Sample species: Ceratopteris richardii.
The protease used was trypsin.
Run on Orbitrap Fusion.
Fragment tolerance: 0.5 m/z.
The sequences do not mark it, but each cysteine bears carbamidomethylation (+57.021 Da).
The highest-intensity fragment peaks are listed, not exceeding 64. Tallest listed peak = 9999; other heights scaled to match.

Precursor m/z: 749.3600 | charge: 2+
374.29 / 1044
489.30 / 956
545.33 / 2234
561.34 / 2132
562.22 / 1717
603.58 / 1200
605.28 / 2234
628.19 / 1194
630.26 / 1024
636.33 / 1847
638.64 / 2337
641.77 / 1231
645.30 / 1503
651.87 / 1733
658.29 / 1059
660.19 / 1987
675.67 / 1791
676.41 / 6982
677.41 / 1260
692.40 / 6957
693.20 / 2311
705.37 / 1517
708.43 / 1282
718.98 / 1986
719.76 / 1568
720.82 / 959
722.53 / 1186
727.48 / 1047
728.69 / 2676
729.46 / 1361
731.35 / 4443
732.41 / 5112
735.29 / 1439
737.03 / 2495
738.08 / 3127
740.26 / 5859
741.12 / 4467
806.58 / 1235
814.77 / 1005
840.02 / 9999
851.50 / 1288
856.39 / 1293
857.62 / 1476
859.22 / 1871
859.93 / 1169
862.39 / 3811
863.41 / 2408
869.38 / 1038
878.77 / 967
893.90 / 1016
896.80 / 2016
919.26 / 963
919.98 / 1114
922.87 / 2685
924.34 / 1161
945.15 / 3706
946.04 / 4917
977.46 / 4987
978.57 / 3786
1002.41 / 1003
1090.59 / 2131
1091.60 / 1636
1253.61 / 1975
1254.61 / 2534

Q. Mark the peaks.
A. y8++ = 489.30, y5 = 605.28, b5 = 636.33, y6-H2O = 658.29, y6 = 676.41, y6 M+1 = 677.41, parent-H2O++ = 740.26, y7 = 862.39, y7 M+1 = 863.41, y8 = 977.46, y8 M+1 = 978.57, y9 = 1090.59, y9 M+1 = 1091.60, y10 = 1253.61

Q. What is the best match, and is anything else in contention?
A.
- FPYLDWANQSTR, confident, 99%

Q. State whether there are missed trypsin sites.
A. It has none.

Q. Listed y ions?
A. y5, y6, y7, y8, y9 and y10.

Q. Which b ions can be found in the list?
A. b5.

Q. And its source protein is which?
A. Tyrosinase copper-binding domain-containing protein (KP509_03G064700, A0A8T2V8E3), residues 191 to 202 (other genes whose proteins hold it: 1).